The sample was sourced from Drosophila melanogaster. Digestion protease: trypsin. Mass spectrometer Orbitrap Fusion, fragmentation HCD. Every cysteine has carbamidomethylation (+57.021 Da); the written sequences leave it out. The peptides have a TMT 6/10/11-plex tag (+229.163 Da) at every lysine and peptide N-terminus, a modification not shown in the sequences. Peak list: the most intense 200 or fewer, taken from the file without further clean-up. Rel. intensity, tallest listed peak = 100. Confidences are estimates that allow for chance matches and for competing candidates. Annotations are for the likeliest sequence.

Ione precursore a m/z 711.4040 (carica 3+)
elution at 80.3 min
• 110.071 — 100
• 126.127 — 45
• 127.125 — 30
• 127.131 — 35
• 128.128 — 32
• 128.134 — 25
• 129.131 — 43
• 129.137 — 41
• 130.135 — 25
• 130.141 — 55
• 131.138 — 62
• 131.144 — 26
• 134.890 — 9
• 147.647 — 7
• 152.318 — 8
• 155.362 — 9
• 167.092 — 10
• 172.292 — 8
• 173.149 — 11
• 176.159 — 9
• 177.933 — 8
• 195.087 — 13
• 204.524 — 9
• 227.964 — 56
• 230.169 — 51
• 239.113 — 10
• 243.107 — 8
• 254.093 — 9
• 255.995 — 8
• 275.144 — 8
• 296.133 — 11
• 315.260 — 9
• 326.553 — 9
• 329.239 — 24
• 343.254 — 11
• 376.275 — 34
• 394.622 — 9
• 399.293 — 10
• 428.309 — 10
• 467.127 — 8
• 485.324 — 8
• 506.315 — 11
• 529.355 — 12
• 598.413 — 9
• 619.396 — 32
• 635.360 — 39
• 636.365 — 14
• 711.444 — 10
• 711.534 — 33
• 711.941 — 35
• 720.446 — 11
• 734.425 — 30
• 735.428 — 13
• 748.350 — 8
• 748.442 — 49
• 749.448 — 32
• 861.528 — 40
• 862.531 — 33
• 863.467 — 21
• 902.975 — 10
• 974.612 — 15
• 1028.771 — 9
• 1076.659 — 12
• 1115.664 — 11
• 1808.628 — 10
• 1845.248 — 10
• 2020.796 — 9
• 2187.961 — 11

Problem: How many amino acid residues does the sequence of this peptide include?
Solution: It has 15 residues.

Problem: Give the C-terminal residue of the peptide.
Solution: It is lysine (K).

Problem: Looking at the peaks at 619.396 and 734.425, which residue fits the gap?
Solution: The difference is 115.029, which corresponds to aspartate (D), residue mass 115.027.

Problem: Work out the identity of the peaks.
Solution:
376.275: y1 +K
619.396: y4 +GSV
734.425: y5 +D
863.467: y6 +E
343.254: b1 +L
506.315: b2 +Y
635.360: b3 +E
748.442: b4 +I
861.528: b5 +L
974.612: b6 +L
315.260: a1
720.446: a4
167.092: int GH-CO
195.087: int GH
296.133: int TGH
110.071: imm. H
230.169: whole tag
126.127: reporter
127.125: reporter
127.131: reporter
128.128: reporter
128.134: reporter
129.131: reporter
129.137: reporter
130.135: reporter
130.141: reporter
131.138: reporter
131.144: reporter
636.365: b3 isotope
735.428: y5 isotope
749.448: b4 isotope
862.531: b5 isotope

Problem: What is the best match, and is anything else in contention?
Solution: {"LYEILLTGHEDGSVK": "confident"}